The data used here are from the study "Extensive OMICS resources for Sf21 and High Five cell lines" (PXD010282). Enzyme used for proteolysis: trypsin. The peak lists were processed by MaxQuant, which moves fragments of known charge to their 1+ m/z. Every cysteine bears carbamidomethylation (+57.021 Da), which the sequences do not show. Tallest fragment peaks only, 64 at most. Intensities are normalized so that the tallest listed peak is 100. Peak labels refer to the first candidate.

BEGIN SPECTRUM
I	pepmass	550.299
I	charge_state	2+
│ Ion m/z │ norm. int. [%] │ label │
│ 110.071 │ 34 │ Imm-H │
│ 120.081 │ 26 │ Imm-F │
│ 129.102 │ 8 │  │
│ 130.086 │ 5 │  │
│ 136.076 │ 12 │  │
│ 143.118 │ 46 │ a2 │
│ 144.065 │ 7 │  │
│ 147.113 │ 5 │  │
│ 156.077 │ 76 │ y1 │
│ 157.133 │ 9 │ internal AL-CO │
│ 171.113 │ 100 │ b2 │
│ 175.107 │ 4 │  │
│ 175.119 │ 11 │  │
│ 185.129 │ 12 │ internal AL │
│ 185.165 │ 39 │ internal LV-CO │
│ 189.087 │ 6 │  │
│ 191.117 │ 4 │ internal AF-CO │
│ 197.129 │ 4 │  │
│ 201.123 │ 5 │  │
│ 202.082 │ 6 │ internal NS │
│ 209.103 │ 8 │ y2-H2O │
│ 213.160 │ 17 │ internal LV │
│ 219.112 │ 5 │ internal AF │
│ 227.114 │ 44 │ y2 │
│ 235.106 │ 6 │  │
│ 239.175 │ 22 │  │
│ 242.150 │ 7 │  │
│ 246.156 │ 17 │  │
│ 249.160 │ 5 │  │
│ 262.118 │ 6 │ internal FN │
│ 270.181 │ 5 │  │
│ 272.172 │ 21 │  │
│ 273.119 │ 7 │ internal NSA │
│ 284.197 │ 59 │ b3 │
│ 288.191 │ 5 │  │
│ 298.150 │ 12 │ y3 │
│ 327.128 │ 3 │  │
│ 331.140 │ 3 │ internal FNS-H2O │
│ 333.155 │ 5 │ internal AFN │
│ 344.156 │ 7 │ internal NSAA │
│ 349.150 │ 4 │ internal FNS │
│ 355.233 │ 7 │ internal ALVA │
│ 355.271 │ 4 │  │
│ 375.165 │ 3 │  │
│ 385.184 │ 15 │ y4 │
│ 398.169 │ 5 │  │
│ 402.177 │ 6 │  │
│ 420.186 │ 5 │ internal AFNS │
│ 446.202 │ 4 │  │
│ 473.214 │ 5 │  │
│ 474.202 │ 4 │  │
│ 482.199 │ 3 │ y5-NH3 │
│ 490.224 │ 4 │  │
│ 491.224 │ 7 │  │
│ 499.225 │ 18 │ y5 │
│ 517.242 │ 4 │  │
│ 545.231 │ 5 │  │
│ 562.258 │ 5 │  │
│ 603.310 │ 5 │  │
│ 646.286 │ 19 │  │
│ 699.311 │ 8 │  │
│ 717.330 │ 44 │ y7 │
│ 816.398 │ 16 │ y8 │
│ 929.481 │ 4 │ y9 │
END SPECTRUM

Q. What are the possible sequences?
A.
1) VALVAFNSAAH: firm

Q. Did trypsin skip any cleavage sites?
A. No site was missed.

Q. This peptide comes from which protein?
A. Cullin-associated NEDD8-dissociated protein 1 (LOC118274220, A0A2H1WDM1, Spodoptera frugiperda), residues 1046 to 1056 (not unique: other genes encoding it, 1).

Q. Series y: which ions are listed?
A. y1, y2, y3, y4, y5, y7, y8 and y9.

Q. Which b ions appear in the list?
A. b2 and b3.